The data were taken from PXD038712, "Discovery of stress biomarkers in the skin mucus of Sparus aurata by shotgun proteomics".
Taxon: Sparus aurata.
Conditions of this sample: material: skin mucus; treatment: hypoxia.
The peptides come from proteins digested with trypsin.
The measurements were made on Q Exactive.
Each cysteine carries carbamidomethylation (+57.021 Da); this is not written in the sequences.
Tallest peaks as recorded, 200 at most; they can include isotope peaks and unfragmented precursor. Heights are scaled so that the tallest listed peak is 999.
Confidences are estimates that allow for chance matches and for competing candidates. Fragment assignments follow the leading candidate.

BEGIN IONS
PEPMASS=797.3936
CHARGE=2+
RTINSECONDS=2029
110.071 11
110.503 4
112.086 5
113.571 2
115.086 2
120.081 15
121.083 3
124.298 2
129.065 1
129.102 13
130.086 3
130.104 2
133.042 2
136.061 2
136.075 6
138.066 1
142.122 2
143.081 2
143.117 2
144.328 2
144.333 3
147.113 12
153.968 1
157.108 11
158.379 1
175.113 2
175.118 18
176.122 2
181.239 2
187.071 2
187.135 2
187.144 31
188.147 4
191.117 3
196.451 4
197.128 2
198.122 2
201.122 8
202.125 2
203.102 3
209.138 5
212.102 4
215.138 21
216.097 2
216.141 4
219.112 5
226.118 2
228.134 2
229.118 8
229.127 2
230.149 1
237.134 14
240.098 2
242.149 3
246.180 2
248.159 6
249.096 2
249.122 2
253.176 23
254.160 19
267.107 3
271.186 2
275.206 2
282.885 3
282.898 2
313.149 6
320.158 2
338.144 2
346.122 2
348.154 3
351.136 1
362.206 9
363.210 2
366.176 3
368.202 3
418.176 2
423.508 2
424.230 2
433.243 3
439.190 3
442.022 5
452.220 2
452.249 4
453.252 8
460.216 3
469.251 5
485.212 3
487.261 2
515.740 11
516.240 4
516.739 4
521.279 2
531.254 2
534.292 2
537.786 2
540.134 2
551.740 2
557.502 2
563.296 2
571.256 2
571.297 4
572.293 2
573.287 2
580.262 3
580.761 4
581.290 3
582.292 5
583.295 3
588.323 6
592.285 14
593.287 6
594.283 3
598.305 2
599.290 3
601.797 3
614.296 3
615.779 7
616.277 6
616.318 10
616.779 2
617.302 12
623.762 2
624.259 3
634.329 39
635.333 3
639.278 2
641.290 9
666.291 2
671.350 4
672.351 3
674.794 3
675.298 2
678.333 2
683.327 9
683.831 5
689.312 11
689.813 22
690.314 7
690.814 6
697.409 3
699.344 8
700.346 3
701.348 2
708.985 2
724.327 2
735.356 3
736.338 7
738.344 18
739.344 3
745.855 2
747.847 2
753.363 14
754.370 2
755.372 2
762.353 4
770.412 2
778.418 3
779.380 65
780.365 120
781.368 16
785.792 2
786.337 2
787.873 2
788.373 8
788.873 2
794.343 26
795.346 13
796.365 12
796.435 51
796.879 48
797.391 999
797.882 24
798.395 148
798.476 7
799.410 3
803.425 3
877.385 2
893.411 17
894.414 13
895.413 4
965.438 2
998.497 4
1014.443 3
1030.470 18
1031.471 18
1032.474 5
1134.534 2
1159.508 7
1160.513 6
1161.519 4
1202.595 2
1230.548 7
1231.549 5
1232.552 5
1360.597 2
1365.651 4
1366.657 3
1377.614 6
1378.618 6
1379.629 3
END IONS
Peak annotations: 110.071 -> imm. H, 112.086 -> imm. R-NH3, 120.081 -> imm. F, 121.083 -> imm. F M+1, 129.102 -> y1-H2O, 130.086 -> y1-NH3, 130.104 -> y1-H2O M+1, 136.075 -> imm. Y, 147.113 -> y1, 201.122 -> a2, 202.125 -> a2 M+1, 229.118 -> b2, 246.180 -> y2, 573.287 -> y10²⁺, 601.797 -> y11²⁺, 639.278 -> b11²⁺, 674.794 -> b12²⁺, 675.298 -> b12²⁺ M+1, 683.327 -> y12²⁺, 683.831 -> y12²⁺ M+1, 697.409 -> y6, 724.327 -> b13²⁺, 747.847 -> y13²⁺, 788.373 -> precursor-H2O²⁺, 788.873 -> precursor-H2O²⁺ M+1, 998.497 -> y9, 1202.595 -> y11, 1365.651 -> y12, 1366.657 -> y12 M+1
Best match: VEYGFADDRHSAVK 90%
Modifications: none
Explained intensity: 6%
Taxon: Sparus aurata
Order taken from the database: A6-D8, R9-S11